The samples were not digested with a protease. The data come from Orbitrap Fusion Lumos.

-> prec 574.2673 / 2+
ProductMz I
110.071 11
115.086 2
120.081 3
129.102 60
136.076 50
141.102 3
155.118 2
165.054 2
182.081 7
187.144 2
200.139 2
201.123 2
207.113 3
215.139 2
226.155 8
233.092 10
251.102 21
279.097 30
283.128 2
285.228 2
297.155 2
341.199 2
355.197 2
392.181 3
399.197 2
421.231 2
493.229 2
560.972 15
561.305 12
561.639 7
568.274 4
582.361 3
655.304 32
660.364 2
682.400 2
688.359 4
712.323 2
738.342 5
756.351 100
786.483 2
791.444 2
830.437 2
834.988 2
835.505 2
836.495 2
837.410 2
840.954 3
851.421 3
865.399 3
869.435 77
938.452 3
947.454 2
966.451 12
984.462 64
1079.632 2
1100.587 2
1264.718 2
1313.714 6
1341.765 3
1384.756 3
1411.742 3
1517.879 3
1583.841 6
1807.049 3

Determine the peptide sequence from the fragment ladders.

The precursor has m/z 574.2673 and charge 2+, which gives a neutral mass of 1146.520 Da.

y series from the C-terminal end, starting value H2O + H+ (19.018):
y1 182.081: +163.063 = Y
y2 283.128: +101.047 = T
y4 568.274: +285.146 = a mass that would fit E + R, or V + W
y5 655.304: +87.030 = S
y6 756.351: +101.047 = T
y7 869.435: +113.084 = L/I
y8 984.462: +115.027 = D
Step from the final y ion to the whole peptide (MH+): 163.07 = Y

Here is the b series, read from the N-terminus and starting from a proton (1.007):
b2 279.097: +278.090 = a mass that would fit D + Y, or F + M, or M + M(+15.99)
b3 392.181: +113.084 = L/I
b4 493.229: +101.048 = T
b ion 865.399: +372.170 = a gap consistent with W + W
b ion 966.451: +101.052 = T
Subtracting water and the last b ion from MH+: 163.07 = Y

Reading, N- to C-terminus: YDLTS(285.146 Da)TY (unresolved stretches are given as masses). Leu and Ile weigh the same, so both are written L.

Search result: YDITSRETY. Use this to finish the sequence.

285.146: RE, 285.144 by calculation
The peptide's calculated mass is 1146.519 Da.

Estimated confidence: 99%
Fragment annotation: 756.351 y6, 869.435 y7, 984.462 y8, 136.076 Imm-Y, 655.304 y5, 279.097 b2, 251.102 a2, 966.451 b8, 182.081 y1, 738.342 y6-H2O, 568.274 y4, 865.399 b7, 851.421 y7-H2O, 392.181 b3, 938.452 a8, 215.139 internal IT, 837.410 a7, 493.229 b4, 283.128 y2, 187.144 internal IT-CO